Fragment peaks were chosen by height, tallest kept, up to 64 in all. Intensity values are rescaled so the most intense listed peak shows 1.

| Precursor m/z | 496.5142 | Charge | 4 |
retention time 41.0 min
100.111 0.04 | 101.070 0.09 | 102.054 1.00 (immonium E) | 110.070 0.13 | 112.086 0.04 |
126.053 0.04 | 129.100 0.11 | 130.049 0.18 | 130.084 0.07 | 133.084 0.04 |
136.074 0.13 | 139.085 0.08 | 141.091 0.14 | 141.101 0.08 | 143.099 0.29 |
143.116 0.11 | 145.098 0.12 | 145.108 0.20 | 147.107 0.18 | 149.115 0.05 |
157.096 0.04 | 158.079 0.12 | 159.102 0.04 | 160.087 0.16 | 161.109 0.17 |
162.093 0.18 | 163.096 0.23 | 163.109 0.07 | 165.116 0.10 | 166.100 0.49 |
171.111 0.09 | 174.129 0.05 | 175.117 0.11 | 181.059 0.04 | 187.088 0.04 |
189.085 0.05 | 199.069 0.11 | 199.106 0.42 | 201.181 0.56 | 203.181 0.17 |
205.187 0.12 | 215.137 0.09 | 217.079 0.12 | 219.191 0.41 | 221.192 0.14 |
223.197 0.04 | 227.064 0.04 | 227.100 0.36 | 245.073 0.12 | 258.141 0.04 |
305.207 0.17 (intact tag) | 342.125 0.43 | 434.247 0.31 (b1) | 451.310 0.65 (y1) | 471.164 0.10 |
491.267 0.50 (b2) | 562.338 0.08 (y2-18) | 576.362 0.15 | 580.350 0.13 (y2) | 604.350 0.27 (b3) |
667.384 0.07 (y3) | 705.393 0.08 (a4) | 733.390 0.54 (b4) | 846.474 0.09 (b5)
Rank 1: (itraq8)-EGLELPEDESEK(itraq8)
Probability correct: 0.99
PTMs: an iTRAQ 8-plex tag on the N-terminus and an iTRAQ 8-plex tag on K12
Monoisotopic mass: 1982.0305 Da
Precursor error: -1.4 ppm
Cleavages seen: 8 of 11
From protein: Heat shock protein 83 (Hsp83, P02828)
Position in protein: 532-543
Protein's organism: Drosophila melanogaster
Measured neutral mass: 1982.028 Da

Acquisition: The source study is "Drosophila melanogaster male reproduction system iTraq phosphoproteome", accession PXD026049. This one is from Drosophila melanogaster. Cleaved with trypsin. MS instrument: Q Exactive HF | fragmentation: HCD.